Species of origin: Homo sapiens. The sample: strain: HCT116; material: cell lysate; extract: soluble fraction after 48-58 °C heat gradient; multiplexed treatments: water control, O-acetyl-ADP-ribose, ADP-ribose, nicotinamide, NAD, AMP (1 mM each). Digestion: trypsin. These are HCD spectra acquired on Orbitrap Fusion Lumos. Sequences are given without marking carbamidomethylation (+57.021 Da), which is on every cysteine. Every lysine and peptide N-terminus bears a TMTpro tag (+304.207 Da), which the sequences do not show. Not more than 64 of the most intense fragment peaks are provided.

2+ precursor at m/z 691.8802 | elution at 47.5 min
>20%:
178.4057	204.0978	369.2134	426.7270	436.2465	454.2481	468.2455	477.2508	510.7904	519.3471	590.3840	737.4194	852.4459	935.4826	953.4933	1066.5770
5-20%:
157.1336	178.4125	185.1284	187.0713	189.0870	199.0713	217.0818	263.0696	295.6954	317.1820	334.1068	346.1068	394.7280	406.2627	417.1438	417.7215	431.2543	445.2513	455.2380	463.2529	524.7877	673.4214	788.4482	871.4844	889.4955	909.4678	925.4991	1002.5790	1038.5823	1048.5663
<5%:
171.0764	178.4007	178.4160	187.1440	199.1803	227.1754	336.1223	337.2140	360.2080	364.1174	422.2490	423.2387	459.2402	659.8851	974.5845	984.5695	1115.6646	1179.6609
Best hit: TLAM[Oxidation]DTILAN 0.99
PTMs: oxidation on M4
Calculated mass: 1381.7448 Da
Precursor mass error: +0.8 ppm
Share of listed intensity explained: 56%
Bond coverage: 8 of 9
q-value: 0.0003
Measured neutral mass: 1381.746 Da
Termini: one end was not made by the enzyme
Order not shown by the fragments: A9-N10
Peak labels: 590.3840 [b(3)+]; 953.4933 [b(6)+]; 935.4826 [b(6)-H2O+]; 737.4194 [b(4)+]; 852.4459 [b(5)+]; 1066.5770 [b(7)+]; 519.3471 [b(2)+]; 204.0978 [y(2)+]; 346.1068 [internal-M[Oxidation]DT-H2O]; 889.4955 [b(6)-CH4SO+]; 187.0713 [y(2)-NH3+]; 263.0696 [internal-M[Oxidation]D]; 406.2627 [b(1)+]; 185.1284 [internal-LA]; 1038.5823 [a(7)+]; 788.4482 [b(5)-CH4SO+]; 157.1336 [internal-LA-CO]; 199.0713 [internal-DT-H2O]; 1048.5663 [b(7)-H2O+]; 1002.5790 [b(7)-CH4SO+]; 217.0818 [internal-DT]; 334.1068 [internal-AM[Oxidation]D]; 189.0870 [internal-DT-CO]; 317.1820 [y(3)+]; 673.4214 [b(4)-CH4SO+]; 925.4991 [a(6)+]; 1115.6646 [b(8)-CH4SO+]; 227.1754 [internal-IL]; 1179.6609 [b(8)+]; 364.1174 [internal-M[Oxidation]DT]; 199.1803 [internal-IL-CO]; 659.8851 [p-CH4SO++]